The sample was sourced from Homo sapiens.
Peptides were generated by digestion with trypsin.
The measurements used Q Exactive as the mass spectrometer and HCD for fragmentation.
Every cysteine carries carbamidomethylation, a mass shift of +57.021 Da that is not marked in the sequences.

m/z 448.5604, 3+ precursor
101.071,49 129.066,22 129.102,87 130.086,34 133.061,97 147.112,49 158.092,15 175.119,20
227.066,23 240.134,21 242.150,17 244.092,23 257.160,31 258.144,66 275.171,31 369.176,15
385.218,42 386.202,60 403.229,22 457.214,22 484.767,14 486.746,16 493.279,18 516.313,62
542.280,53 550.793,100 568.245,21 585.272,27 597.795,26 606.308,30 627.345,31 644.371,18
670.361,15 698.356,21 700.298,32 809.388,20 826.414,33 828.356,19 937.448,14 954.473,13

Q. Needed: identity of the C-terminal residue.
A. Lysine, symbol K.

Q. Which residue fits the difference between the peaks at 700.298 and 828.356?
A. Subtraction gives 128.058, which matches the residue mass of glutamine (Q) (128.059).

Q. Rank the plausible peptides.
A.
1) DQDRGQQLQQK: 0.99

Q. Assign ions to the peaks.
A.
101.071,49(imm(Q)) 129.066,22(unassigned) 129.102,87(y1-H2O) 130.086,34(y1-NH3) 133.061,97(unassigned) 147.112,49(y1) 158.092,15(unassigned) 175.119,20(unassigned)
227.066,23(b2-NH3) 240.134,21(unassigned) 242.150,17(int QL) 244.092,23(b2) 257.160,31(y2-H2O) 258.144,66(y2-NH3) 275.171,31(y2) 369.176,15(unassigned)
385.218,42(y3-H2O) 386.202,60(y3-NH3) 403.229,22(y3) 457.214,22(int QDRG) 484.767,14(y8-NH3²⁺) 486.746,16(unassigned) 493.279,18(y8²⁺) 516.313,62(y4)
542.280,53(y9-NH3²⁺) 550.793,100(y9²⁺) 568.245,21(unassigned) 585.272,27(unassigned) 597.795,26(unassigned) 606.308,30(y10-NH3²⁺) 627.345,31(y5-NH3) 644.371,18(y5)
670.361,15(unassigned) 698.356,21(unassigned) 700.298,32(b6) 809.388,20(unassigned) 826.414,33(unassigned) 828.356,19(b7) 937.448,14(unassigned) 954.473,13(unassigned)

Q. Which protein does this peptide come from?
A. Secernin-2 (SCRN2, Q96FV2), residues 372 to 382.

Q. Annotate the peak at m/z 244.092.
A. For m/z 244.092, the assignment is b2: the first 2 residues (DQ), charge 1+.

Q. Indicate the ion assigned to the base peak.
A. m/z 550.793 corresponds to y9²⁺, i.e. the last 9 residues (DRGQQLQQK), charge 2+.

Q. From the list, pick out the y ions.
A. y1, y2, y3, y4, y5, y8 and y9.